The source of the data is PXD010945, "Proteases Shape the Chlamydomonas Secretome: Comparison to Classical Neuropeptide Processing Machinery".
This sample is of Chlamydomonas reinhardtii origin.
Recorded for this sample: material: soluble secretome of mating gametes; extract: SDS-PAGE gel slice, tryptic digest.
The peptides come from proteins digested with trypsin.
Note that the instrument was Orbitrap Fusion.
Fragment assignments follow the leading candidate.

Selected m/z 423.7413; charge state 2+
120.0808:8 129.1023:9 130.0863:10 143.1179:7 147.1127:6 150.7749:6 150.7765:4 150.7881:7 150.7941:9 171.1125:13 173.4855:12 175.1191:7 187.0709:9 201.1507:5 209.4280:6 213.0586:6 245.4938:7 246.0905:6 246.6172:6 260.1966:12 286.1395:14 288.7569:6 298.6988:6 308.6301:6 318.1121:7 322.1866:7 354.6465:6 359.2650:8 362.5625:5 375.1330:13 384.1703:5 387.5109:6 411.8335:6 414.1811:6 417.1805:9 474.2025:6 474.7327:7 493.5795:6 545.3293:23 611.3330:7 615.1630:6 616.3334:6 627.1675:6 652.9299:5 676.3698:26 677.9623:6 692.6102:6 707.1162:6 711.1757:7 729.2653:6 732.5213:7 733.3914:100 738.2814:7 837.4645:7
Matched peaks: y1 +K 147.1127; y2 +I 260.1966; y3 +V 359.2650; y5 +GE 545.3293; y6 +M 676.3698; y7 +G 733.3914; b2 +LG 171.1125; y1-H2O 129.1023; y1-NH3 130.0863; a2 143.1179; int. GMG 246.0905; int. GEV 286.1395; int. MGE 318.1121; int. GMGE 375.1330; int. MGEV 417.1805
Suggested sequence: LGMGEVIK
ID confidence: very high
Modifications: none; Chemical formula: C37H67N9O11S; Calculated monoisotopic mass: 845.4681 Da; Error: -0.0 ppm; Explained intensity: 51%; Organism: Chlamydomonas reinhardtii; Measured neutral mass: 845.468 Da